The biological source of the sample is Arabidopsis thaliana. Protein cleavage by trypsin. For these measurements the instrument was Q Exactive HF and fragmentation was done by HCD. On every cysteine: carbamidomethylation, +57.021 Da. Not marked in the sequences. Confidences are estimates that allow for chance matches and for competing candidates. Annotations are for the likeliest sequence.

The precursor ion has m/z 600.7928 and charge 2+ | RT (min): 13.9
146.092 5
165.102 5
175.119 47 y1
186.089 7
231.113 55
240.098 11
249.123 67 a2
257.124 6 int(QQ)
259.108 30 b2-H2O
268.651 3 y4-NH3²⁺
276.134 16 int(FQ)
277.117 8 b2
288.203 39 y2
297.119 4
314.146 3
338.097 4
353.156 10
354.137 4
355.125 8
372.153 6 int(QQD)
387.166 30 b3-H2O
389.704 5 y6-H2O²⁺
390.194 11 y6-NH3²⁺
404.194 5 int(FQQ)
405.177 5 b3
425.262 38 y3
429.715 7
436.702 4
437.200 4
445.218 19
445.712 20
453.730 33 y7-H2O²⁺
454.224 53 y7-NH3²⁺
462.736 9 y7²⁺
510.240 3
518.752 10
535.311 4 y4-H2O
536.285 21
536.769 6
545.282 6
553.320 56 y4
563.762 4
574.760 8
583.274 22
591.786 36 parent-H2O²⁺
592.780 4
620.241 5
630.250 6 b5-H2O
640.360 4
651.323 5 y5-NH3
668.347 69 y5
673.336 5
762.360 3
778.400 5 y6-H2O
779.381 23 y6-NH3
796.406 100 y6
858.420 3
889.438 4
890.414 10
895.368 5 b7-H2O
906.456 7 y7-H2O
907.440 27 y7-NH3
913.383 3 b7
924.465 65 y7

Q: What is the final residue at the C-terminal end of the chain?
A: That is arginine (R).

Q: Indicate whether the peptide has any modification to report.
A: No modifications to list.

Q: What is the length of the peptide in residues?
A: Length: 9 residues.

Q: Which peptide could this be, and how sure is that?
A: EFQQDQHLR - 0.99

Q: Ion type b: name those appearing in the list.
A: b2, b3 and b7.

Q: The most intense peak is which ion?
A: m/z 796.406 is due to y6, that is, the last 6 residues (QDQHLR), charge 1+.

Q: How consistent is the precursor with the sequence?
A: Calculated m/z 600.7914 implies an error of +2.3 ppm.

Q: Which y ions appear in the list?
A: y1, y2, y3, y4, y5, y6 and y7.